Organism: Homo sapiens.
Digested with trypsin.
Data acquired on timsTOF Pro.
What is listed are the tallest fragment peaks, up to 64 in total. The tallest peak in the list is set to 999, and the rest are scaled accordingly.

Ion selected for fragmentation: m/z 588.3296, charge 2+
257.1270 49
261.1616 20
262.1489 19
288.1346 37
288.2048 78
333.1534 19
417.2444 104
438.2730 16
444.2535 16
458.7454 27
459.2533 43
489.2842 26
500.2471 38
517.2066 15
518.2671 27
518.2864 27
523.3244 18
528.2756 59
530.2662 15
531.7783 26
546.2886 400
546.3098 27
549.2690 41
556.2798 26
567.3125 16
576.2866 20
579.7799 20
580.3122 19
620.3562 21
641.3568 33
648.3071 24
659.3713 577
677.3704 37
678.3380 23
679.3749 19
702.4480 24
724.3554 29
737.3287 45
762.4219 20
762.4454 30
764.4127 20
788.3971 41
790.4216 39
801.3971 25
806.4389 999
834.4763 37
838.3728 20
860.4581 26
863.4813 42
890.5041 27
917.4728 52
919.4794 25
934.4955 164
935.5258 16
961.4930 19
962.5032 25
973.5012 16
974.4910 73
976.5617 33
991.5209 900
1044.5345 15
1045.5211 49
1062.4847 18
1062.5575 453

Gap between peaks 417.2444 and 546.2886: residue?
The step is 129.0442; glutamate (E) has residue mass 129.0426 and matches it.

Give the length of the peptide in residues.
10 residues.

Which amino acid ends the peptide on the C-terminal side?
Arginine, i.e. R.

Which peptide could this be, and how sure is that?
  LAGQFLEELR, 99%

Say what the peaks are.
288.20 = y2, 417.24 = y3, 546.29 = y4, 659.37 = y5, 806.44 = y6, 934.50 = y7, 991.52 = y8, 1062.56 = y9, 531.78 = y9(2+), 528.28 = y4-H2O, 641.36 = y5-H2O, 917.47 = y7-NH3, 458.75 = y7-H2O(2+), 973.50 = y8-H2O, 974.49 = y8-NH3, 1044.53 = y9-H2O, 1045.52 = y9-NH3, 500.25 = b5-NH3, 261.16 = internal FL, 333.15 = internal GQF

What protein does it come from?
Myelin-oligodendrocyte glycoprotein (MOG, Q16653), residues 235 to 244.

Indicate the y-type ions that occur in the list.
y2, y3, y4, y5, y6, y7, y8 and y9.